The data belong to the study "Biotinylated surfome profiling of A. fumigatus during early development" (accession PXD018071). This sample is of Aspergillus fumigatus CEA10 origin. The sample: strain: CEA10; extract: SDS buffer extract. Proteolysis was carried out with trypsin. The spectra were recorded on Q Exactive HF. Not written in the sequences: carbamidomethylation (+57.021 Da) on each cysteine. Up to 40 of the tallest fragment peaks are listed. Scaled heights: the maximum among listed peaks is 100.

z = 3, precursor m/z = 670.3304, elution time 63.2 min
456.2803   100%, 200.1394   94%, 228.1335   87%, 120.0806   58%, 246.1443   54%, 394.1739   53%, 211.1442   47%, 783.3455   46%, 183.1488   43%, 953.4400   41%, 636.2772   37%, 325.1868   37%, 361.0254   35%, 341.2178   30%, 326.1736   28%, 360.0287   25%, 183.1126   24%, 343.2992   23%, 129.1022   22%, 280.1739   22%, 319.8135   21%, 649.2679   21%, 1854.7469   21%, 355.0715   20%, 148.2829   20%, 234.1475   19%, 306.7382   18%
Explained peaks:
234.1475: y2 +SK
394.1739: y3 +C
636.2772: y5 +NQ
783.3455: y6 +F
953.4400: y8 +GL
228.1335: b2 +NL
341.2178: b3 +I
129.1022: y1-H2O
200.1394: a2
120.0806: immonium F
Sequence: NLIGGGSGTEGLGLFNQCSK [90%]
Mass error: +0.5 ppm | Matched intensity: 46% | Bond coverage: 7 of 19 | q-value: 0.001